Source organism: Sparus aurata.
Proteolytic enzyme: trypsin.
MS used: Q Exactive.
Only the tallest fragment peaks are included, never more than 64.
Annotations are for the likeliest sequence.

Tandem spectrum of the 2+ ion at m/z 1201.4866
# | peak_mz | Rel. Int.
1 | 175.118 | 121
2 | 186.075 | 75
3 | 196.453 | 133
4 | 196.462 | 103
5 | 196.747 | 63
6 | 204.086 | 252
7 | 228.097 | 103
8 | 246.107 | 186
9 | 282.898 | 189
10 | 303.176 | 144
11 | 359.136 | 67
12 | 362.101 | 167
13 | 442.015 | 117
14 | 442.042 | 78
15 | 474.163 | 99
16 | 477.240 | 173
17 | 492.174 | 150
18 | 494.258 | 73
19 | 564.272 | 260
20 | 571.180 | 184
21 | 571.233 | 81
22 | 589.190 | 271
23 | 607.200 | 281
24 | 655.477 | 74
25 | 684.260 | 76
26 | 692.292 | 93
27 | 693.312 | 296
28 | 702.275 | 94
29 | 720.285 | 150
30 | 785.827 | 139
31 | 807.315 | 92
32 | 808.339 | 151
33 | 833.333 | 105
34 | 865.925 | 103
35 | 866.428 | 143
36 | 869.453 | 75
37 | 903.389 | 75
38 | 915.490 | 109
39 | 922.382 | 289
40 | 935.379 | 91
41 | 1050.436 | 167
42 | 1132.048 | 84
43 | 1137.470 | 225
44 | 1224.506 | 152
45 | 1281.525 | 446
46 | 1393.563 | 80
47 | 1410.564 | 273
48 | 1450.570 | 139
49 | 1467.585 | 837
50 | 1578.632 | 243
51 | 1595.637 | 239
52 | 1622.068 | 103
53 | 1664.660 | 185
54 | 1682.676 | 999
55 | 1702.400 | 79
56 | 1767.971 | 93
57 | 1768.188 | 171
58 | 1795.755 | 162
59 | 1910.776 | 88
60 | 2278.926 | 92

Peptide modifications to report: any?
No, there is none to report.

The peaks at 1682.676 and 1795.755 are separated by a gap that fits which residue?
The match is leucine or isoleucine (L/I): gap 113.079, residue mass 113.084.

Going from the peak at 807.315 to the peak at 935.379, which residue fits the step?
A difference of 128.064 is observed; it matches glutamine (Q), residue mass 128.059.

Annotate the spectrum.
y1: 175.118
y2: 303.176
y4: 477.240
y5: 564.272
y6: 693.312
y7: 808.339
y8: 922.382
y9: 1050.436
y10: 1137.470
y11: 1224.506
y12: 1281.525
y13: 1410.564
y14: 1467.585
y15: 1595.637
y16: 1682.676
y17: 1795.755
y18: 1910.776
b3: 246.107
b5: 492.174
b6: 607.200
b7: 720.285
b8: 807.315
b9: 935.379
y14-NH3: 1450.570
y15-NH3: 1578.632
y16-H2O: 1664.660
y16-NH3++: 833.333
b3-H2O: 228.097
b4-H2O: 359.136
b5-H2O: 474.163
b6-H2O: 589.190
b7-H2O: 702.275
a7: 692.292
MDD internal: 362.101

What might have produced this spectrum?
1. SGTMDDISQGEGSSQNDESSSQR | 0.99

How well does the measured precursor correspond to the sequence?
The error is +0.6 ppm, given a calculated m/z of 1201.4859.

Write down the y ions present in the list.
y1, y2, y4, y5, y6, y7, y8, y9, y10, y11, y12, y13, y14, y15, y16, y17 and y18.

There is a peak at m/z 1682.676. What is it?
At m/z 1682.676: y16, corresponding to the last 16 residues (SQGEGSSQNDESSSQR), charge 1+.